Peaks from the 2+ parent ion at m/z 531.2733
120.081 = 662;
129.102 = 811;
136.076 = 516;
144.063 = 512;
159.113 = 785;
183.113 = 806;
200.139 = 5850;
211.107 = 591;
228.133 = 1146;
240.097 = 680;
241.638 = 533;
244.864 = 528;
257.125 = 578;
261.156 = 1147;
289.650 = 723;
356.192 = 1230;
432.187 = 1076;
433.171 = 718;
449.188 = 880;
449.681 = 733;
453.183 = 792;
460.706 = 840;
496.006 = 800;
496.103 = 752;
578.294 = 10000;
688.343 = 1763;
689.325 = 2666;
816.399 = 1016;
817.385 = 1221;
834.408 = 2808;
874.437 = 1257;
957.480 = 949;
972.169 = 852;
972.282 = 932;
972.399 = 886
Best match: NLQQPGYNK
Assignment confidence: firm
PTMs: none; Chemical formula: C46H72N14O15; Calculated monoisotopic mass: 1060.5302 Da; Mass error: +1.8 ppm; Matched intensity: 63%; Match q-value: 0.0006; Source protein: Kinase, CDC7 (SS50377_16552, V6LGT2); Residues: 809-817; Organism: Spironucleus salmonicida
Fragment annotation:
mz,ion
129.102,y(1)-H2O+
136.076,imm. Y
200.139,a(2)+
211.107,b(2)-NH3+
228.133,b(2)+
257.125,int(QQ)
261.156,y(2)+
289.650,y(5)++
356.192,b(3)+
432.187,int(PGYN)
578.294,y(5)+
689.325,y(6)-NH3+
817.385,y(7)-NH3+
834.408,y(7)+

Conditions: Sample species: Spironucleus salmonicida. Peptides were produced with trypsin as the protease. Spectrometer: Orbitrap Fusion Lumos.